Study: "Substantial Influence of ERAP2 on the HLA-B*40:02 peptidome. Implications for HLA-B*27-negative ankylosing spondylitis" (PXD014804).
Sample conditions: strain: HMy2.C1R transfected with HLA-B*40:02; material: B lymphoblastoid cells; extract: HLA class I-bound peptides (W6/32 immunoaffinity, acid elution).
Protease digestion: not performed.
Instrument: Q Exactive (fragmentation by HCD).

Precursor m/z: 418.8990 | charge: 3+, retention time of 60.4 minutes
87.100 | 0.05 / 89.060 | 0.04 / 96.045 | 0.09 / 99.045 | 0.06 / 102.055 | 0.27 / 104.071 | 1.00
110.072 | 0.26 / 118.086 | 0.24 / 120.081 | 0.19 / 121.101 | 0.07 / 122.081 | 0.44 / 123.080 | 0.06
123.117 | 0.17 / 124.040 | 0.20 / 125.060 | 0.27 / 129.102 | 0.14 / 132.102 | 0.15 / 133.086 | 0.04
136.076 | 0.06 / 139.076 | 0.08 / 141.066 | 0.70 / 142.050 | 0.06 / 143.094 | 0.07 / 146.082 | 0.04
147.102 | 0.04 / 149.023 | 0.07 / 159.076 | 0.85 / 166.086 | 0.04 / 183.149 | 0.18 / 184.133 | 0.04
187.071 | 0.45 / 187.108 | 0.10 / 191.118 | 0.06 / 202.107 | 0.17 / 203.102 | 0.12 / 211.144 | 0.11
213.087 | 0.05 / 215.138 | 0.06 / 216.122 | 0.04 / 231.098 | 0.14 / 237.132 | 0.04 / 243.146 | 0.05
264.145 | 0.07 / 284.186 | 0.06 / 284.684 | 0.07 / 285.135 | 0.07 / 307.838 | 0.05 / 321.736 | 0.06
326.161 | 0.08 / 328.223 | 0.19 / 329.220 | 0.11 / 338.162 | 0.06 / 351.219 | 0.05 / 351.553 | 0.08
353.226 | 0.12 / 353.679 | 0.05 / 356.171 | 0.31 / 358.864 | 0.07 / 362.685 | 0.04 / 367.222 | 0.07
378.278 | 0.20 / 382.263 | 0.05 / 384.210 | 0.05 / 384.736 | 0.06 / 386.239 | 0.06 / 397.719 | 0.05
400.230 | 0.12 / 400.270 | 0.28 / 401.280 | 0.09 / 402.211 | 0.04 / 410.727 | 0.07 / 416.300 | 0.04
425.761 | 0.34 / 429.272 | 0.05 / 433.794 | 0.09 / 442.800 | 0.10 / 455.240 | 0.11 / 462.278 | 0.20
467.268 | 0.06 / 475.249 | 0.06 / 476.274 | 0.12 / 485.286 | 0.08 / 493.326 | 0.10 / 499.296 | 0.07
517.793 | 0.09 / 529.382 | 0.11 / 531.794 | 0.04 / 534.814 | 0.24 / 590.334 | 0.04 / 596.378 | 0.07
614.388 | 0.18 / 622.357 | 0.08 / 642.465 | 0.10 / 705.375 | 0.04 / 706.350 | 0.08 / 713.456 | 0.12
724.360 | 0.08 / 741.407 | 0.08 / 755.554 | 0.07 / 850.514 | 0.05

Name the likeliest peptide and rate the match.
GEAFHVGKTPIV, almost certain, 99%

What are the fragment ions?
y1 (118.086), y3 (328.223), y4 (429.272), y6 (614.388), y7 (713.456), y8 (850.514), y8^2 (425.761), y9^2 (499.296), y10^2 (534.814), b2 (187.071), y6-H2O (596.378), y11-H2O^2 (590.334), a2 (159.076), internal AFH (356.171), internal VGKT (386.239), internal AFHV (455.240), E immonium (102.055), H immonium (110.072), F immonium (120.081)

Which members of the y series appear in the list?
y1, y3, y4, y6, y7, y8, y9 and y10.